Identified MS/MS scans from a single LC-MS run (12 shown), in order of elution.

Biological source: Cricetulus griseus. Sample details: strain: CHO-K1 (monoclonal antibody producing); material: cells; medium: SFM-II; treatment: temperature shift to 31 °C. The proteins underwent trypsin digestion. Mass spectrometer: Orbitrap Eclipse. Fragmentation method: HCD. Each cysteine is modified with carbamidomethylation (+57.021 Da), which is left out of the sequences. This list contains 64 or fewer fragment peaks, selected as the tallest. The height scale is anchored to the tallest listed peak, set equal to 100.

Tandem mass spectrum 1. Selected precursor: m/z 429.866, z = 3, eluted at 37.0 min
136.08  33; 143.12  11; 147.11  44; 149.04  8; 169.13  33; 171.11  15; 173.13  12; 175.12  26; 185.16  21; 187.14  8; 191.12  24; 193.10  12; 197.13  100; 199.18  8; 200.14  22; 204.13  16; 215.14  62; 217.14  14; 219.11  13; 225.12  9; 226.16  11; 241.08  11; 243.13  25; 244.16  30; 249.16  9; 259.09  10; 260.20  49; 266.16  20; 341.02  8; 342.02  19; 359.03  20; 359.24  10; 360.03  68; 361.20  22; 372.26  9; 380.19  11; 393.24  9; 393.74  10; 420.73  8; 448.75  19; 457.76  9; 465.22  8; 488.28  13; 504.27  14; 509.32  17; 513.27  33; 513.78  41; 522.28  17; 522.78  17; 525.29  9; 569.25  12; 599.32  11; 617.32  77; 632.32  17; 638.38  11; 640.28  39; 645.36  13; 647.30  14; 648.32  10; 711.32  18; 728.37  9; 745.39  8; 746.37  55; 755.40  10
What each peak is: 175.12 y1; 361.20 y2; 465.22 y8^2; 217.14 a2
Peptide candidates:
  LMNSGTAHDWR, probability 0.90
Mods: none; Calculated monoisotopic mass: 1286.5826 Da; Explained intensity: 5%

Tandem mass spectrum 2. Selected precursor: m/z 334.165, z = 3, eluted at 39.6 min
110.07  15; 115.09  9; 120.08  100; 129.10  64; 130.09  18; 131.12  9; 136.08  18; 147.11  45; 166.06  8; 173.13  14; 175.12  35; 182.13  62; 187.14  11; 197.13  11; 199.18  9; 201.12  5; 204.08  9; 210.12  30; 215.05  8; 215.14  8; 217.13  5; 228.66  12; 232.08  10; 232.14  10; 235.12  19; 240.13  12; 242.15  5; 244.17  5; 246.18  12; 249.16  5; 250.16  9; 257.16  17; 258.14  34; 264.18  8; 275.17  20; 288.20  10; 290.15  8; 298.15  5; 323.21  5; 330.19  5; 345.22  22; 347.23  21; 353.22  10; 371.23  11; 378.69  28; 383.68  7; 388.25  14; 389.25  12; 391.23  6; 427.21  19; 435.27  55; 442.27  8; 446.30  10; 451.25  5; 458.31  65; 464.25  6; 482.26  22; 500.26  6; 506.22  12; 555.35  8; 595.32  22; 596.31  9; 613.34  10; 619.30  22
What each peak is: 175.12 y1; 290.15 y2; 506.22 y4; 619.30 y5; 378.69 y6^2; 427.21 y7^2; 217.13 a2; 110.07 immonium H; 120.08 immonium F
Peptide candidates:
  FPHLSEDR, probability 0.99
Mods: none; Calculated monoisotopic mass: 999.4774 Da; Explained intensity: 22%

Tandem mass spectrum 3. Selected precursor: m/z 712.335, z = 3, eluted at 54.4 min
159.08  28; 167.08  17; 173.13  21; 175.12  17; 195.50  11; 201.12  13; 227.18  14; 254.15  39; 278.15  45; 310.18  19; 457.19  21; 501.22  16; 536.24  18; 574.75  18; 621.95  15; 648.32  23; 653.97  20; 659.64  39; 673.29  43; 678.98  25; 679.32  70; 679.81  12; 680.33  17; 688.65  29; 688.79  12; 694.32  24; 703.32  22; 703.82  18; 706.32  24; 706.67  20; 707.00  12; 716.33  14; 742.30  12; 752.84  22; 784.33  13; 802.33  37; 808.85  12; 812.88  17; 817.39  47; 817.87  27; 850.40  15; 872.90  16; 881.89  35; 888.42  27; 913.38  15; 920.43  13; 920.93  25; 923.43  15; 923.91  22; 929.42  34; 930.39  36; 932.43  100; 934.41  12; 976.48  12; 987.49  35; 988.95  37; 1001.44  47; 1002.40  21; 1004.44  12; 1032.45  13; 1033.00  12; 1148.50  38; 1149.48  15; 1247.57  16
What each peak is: 278.15 y2; 536.24 y4; 673.29 y5; 802.33 y6; 930.39 y7; 1001.44 y8; 501.22 y8^2; 1148.50 y9; 574.75 y9^2; 1247.57 y10; 688.79 y11^2; 752.84 y12^2; 817.39 y13^2; 881.89 y14^2; 932.43 y15^2; 621.95 y15^3; 988.95 y16^2; 659.64 y16^3; 688.65 y17^3; 159.08 b2; 888.42 b8; 987.49 b9; 929.42 b16^2; 784.33 y6-H2O; 913.38 y7-NH3; 457.19 y7-NH3^2; 679.81 y11-H2O^2; 808.85 y13-NH3^2; 872.90 y14-H2O^2; 923.43 y15-H2O^2; 923.91 y15-NH3^2; 254.15 b3-H2O; 920.43 b16-H2O^2; 920.93 b16-NH3^2; 706.32 parent-H2O^3; 706.67 parent-NH3^3; 173.13 internal-SL-CO; 201.12 internal-SL
Peptide candidates:
  ASLTEEKEVFAQEHEEMK, probability 0.99
Mods: none; Calculated monoisotopic mass: 2133.9888 Da; Explained intensity: 68%

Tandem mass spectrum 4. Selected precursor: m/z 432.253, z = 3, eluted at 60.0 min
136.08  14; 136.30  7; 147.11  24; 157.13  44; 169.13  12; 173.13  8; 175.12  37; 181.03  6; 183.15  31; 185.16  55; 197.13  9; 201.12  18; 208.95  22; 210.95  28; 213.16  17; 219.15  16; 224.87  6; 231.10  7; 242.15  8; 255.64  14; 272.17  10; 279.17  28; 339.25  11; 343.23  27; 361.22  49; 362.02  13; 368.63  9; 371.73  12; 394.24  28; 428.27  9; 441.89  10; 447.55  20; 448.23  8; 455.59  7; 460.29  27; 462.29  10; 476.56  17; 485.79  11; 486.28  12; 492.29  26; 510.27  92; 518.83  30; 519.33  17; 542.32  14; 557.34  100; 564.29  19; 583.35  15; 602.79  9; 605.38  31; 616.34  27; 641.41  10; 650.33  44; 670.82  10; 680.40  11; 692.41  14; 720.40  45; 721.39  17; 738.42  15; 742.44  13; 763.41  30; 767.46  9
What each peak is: 175.12 y1; 272.17 y2; 641.41 y5; 742.44 y6; 371.73 y6^2; 428.27 y7^2; 485.79 y8^2; 542.32 y9^2; 394.24 y10^3; 486.28 y8^2 13C
Peptide candidates:
  GGPIDLTLKQPR, probability 0.90
Mods: none; Calculated monoisotopic mass: 1293.7405 Da; Explained intensity: 12%

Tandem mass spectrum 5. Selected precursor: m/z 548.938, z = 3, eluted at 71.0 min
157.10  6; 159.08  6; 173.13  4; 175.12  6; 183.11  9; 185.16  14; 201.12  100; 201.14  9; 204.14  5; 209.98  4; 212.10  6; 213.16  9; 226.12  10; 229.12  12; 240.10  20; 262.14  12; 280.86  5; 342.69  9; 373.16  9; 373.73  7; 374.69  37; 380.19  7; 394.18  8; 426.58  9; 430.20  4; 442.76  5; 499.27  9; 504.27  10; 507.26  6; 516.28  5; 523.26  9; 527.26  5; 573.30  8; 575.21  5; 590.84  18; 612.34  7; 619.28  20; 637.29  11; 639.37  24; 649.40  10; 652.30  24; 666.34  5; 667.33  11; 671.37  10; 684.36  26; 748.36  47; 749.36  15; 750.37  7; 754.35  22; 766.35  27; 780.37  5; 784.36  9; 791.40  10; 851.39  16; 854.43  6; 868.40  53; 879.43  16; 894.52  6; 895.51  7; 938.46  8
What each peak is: 204.14 y2; 523.26 y5; 748.36 y7; 374.69 y7^2; 573.30 y10^2; 637.29 b5; 784.36 b6; 684.36 y7-CH4SO; 342.69 y7-CH4SO^2; 240.10 b2-H2O; 619.28 b5-H2O; 766.35 b6-H2O; 879.43 b7-H2O; 380.19 internal-IEH; 527.26 internal-IEHF
Peptide candidates:
  EQIEHFIPQM(+15.99)TAGK, probability 0.90
Mods: oxidation on M10; Calculated monoisotopic mass: 1643.7977 Da; Explained intensity: 32%

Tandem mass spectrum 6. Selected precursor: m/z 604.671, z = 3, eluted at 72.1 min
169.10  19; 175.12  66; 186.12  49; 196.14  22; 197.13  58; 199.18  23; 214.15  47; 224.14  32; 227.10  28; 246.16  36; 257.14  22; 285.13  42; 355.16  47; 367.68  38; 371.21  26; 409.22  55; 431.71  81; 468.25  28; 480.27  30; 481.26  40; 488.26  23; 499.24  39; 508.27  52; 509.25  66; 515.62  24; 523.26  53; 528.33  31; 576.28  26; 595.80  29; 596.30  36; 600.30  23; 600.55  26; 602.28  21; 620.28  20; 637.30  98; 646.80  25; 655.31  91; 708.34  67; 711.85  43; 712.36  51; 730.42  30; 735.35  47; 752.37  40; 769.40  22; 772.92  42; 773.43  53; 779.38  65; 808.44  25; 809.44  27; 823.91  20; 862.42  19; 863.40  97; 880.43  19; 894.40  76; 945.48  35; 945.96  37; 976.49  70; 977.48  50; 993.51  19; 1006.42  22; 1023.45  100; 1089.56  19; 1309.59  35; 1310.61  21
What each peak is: 528.33 y4; 730.42 y6; 772.92 y13^2; 515.62 y13^3; 808.44 y14^2; 197.13 b2; 773.43 y13^2 13C
Peptide candidates:
  VPAPLETFQVTTPQRK, probability 0.90
Mods: none; Calculated monoisotopic mass: 1810.9941 Da; Explained intensity: 10%
Likely interfering peptide: QLFHPEQLITGKEDAANNYAR, charge 4, m/z 604.56; its peaks: 175.12 y1; 246.16 y2; 409.22 y3; 523.26 y4; 637.30 y5; 708.34 y6; 779.38 y7; 880.43 b7; 894.40 y8; 993.51 b8; 1023.45 y9

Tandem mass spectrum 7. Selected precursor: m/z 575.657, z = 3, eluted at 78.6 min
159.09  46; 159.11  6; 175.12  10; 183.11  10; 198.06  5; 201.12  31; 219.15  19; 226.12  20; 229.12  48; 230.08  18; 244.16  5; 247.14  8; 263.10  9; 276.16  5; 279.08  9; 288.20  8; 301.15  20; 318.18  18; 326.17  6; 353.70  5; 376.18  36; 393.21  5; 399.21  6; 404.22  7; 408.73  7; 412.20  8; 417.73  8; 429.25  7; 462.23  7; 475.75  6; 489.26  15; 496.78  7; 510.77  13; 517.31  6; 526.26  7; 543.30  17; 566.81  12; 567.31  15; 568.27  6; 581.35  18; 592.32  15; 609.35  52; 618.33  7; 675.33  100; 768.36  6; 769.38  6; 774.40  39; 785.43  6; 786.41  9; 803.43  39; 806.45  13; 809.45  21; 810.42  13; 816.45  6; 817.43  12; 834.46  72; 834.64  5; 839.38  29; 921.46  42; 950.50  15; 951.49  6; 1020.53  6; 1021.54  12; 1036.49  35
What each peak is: 175.12 y1; 276.16 y2; 404.22 y3; 517.31 y4; 803.43 y7; 809.45 b7; 785.43 y7-H2O; 786.41 y7-NH3; 393.21 y7-H2O^2
Peptide candidates:
  KLPDLNQIQGTLQTR, probability 0.90
Mods: none; Calculated monoisotopic mass: 1723.9581 Da; Explained intensity: 10%
Likely interfering peptide: IDFVGELNDK, charge 2, m/z 575.29; its peaks: 229.12 b2; 376.18 b3; 489.26 y4; 675.33 y6; 774.40 b7; 921.46 y8; 1036.49 y9

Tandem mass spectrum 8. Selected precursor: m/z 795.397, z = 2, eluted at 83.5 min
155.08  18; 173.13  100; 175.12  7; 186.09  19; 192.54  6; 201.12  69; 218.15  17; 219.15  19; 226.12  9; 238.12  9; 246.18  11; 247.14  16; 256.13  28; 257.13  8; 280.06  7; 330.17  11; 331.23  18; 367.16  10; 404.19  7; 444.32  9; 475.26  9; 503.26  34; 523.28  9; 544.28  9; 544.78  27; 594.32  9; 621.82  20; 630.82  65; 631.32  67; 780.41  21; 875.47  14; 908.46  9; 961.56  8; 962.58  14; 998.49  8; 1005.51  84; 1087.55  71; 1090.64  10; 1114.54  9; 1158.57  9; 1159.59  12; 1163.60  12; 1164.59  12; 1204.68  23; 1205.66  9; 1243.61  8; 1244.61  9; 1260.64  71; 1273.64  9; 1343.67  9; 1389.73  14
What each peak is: 246.18 y2; 523.28 y4; 594.32 y5; 780.41 y6; 908.46 y7; 1005.51 y8; 503.26 y8^2; 1163.60 y10; 1260.64 y11; 630.82 y11^2; 201.12 b2; 330.17 b3; 544.78 y9-H2O^2; 1243.61 y11-NH3; 621.82 y11-H2O^2; 173.13 a2; 155.08 internal-PG; 186.09 internal-AN; 226.12 internal-PQ; 238.12 internal-PGT-H2O; 256.13 internal-PGT; 631.32 y11^2 13C; 1244.61 y11-NH3 13C
Peptide candidates:
  SLEPGTPQWANYVK, probability 0.99
Mods: none; Calculated monoisotopic mass: 1588.7886 Da; Explained intensity: 66%

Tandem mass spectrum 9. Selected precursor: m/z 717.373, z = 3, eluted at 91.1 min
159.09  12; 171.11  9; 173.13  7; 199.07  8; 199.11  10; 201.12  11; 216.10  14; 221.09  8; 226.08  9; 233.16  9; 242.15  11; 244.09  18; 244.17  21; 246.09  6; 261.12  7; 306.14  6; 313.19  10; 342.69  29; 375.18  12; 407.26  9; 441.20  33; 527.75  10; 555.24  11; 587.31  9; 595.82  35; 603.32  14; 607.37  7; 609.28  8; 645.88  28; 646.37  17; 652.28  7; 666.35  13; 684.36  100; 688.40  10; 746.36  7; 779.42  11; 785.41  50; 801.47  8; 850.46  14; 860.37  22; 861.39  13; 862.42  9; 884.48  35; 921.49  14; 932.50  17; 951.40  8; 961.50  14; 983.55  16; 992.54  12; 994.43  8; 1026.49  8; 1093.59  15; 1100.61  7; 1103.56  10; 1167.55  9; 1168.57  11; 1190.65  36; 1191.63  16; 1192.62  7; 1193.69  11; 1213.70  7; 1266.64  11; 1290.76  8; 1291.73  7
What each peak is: 244.17 y2; 587.31 y5; 684.36 y6; 342.69 y6^2; 785.41 y7; 884.48 y8; 983.55 y9; 1193.69 y11; 1290.76 y12; 645.88 y12^2; 306.14 b3; 860.37 b8; 1167.55 b11; 1266.64 b12; 666.35 y6-H2O; 407.26 internal-PPLV; 441.20 internal-PSQQ; 555.24 internal-PDLDN
Peptide candidates:
  AAYPDLDNPPLVVTPSQQPK, probability 0.90
Mods: none; Calculated monoisotopic mass: 2149.1055 Da; Explained intensity: 44%

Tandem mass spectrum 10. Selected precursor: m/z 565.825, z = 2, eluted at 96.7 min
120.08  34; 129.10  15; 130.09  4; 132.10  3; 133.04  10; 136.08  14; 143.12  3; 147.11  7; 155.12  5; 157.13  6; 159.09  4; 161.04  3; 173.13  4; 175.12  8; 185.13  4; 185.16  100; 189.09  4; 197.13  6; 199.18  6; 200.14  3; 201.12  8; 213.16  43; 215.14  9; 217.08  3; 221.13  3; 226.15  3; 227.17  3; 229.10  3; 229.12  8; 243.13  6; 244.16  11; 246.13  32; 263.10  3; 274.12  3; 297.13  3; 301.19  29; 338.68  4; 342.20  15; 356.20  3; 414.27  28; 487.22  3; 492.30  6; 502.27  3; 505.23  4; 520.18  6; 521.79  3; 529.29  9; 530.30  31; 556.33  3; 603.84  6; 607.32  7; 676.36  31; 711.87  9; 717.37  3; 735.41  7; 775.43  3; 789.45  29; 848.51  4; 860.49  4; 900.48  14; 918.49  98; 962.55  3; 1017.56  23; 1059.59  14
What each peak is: 147.11 y1; 244.16 y2; 301.19 y3; 414.27 y4; 529.29 y5; 676.36 y6; 338.68 y6^2; 789.45 y7; 918.49 y8; 1017.56 y9; 213.16 b2; 342.20 b3; 717.37 b6; 129.10 y1-H2O; 130.09 y1-NH3; 226.15 y2-H2O; 900.48 y8-H2O; 185.16 a2; 201.12 internal-VE-CO; 215.14 internal-EI-CO; 229.12 internal-VE; 243.13 internal-EI; 263.10 internal-FD; 505.23 internal-EIFD; 120.08 immonium F
Peptide candidates:
  IVEIFDIGPK, probability 0.99
Mods: none; Calculated monoisotopic mass: 1129.6383 Da; Explained intensity: 69%

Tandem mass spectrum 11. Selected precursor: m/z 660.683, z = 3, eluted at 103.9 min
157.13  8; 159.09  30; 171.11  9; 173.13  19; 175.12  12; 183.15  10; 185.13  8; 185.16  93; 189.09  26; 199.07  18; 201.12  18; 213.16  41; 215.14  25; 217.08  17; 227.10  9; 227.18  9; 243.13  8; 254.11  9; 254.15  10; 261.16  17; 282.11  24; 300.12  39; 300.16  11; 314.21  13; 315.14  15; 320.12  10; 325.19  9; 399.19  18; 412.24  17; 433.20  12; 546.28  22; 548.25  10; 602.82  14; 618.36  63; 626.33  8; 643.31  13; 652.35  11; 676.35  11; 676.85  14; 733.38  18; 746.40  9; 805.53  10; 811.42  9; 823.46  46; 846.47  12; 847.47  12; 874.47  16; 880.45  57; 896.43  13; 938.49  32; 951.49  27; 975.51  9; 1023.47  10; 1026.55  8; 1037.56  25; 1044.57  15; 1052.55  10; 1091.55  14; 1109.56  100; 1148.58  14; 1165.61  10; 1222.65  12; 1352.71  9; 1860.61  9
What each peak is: 823.46 y7; 412.24 y7^2; 938.49 y8; 1037.56 y9; 1165.61 y10; 676.35 y11^2; 217.08 b2; 1148.58 y10-NH3; 199.07 b2-H2O; 300.12 b3-H2O; 399.19 b4-H2O; 189.09 a2; 314.21 internal-TVI; 159.09 immonium W; 676.85 y11^2 13C
Peptide candidates:
  DTTVIVWQVDPDTHLLK, probability 0.90
Mods: none; Calculated monoisotopic mass: 1979.0364 Da; Explained intensity: 27%
Likely interfering peptide: VLGTAFDPFLGGK, charge 2, m/z 661.36; its peaks: 213.16 b2; 261.16 y3; 618.36 y6; 733.38 y7; 880.45 y8; 951.49 y9; 1109.56 y11

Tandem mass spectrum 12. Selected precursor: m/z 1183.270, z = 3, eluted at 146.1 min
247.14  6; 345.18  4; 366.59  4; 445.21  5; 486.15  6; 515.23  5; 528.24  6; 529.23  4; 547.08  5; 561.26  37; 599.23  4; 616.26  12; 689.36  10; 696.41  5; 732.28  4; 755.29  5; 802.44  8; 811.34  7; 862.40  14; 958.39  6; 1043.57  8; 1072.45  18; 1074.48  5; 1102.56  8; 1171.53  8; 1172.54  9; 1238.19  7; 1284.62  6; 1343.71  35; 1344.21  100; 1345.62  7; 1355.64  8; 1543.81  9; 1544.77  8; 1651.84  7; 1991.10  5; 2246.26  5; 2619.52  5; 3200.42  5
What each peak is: 561.26 y5; 689.36 y6; 802.44 y7; 1043.57 y9; 1343.71 y23^2; 247.14 b2; 862.40 b8; 1074.48 b10; 1345.62 b13; 445.21 b4-H2O; 732.28 b7-NH3; 1344.21 y23^2 13C
Peptide candidates:
  FVSEGDNIPDAISLVEYLNEWIQILKPSSDR, probability 0.90
Mods: none; Calculated monoisotopic mass: 3546.7882 Da; Explained intensity: 57%